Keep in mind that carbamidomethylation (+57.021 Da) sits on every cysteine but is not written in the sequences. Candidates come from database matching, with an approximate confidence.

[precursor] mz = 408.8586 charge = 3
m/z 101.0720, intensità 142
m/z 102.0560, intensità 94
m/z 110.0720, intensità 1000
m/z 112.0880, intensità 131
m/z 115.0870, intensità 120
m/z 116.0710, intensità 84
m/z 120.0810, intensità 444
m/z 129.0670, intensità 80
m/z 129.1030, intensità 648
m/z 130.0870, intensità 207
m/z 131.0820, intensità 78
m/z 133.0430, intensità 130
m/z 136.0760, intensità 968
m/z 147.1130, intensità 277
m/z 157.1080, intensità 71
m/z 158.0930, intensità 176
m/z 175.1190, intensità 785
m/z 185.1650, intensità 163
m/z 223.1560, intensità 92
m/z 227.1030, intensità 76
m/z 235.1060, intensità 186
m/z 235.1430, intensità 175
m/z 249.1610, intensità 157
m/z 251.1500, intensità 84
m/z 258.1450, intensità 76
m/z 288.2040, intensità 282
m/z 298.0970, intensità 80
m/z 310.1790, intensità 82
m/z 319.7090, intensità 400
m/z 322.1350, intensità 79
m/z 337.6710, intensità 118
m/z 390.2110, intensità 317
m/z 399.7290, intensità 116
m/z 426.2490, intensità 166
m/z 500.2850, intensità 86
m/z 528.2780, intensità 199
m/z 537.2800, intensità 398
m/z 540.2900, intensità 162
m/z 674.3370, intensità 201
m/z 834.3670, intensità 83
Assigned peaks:
y_1 +R 175.1190
y_3 +SQ 390.2110
y_4 +F 537.2800
y_5 +H 674.3370
y_5^2 337.6710
y_6 +C 834.3670
y_1-H2O 157.1080
y_1-NH3 158.0930
b_2-NH3 227.1030
imm Q 101.0720
imm H 110.0720
imm R-NH3 112.0880
imm F 120.0810
imm C(cam) 133.0430
Proposed peptides:
1) KDFCHFSQR [0.99]
Modified residues: only the fixed ones
Molecular formula: C53H77N17O15S
Precursor mass error: +2.8 ppm
Share of listed intensity explained: 44%
Cleavages seen: 5 of 8
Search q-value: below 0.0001
Source protein: Mito ribosomal protein S22 (NCU00599, Q7SI52)
Location: 595-603
Organism: Neurospora crassa

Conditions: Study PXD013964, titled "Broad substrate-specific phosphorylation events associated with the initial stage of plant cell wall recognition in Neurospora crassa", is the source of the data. Sample species: Neurospora crassa. Sample conditions: strain: FGSC 2489; genotype: wild type; medium: Vogel's salts, pre-grown on 2% sucrose; treatment: cellobiose; dose: 0.5%; time: 2 minute. Digestion protease: trypsin. The data come from Q Exactive.